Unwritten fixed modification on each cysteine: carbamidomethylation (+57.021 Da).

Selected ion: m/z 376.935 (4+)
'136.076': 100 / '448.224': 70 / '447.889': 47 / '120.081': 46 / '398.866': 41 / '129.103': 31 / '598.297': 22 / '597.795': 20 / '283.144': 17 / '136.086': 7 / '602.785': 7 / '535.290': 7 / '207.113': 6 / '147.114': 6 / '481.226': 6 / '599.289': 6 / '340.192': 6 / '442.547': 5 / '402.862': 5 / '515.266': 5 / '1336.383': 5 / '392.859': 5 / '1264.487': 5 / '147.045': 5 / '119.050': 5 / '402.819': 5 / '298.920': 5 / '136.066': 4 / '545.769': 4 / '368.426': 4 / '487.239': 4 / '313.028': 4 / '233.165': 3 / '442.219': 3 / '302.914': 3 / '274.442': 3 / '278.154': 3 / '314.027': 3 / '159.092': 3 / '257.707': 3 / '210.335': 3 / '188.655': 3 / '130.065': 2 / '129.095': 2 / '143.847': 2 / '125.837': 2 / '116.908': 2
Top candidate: YFSKEEWEKMK (confidence 0.55); alternatively YFSEKEWEKMK (confidence 0.25)
Precursor neutral mass: 1503.711 Da
Identified fragments for the leading candidate:
| m/z | ion |
|---|---|
| 136.076 | immonium Y |
| 448.224 | y10+++ M+1 |
| 447.889 | y10+++ |
| 120.081 | immonium F |
| 398.866 | y9+++ |
| 129.103 | y1-H2O |
| 598.297 | y9++ M+1 |
| 597.795 | y9++ |
| 283.144 | a2 |
| 136.086 | y3+++ |
| 535.290 | y4 |
| 147.114 | y1 |
| 481.226 | y7-H2O++ |
| 545.769 | y8-NH3++ |
| 278.154 | y2 |
| 159.092 | immonium W |

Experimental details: Sample species: Homo sapiens. Protease: trypsin. For these spectra the fragmentation method was HCD.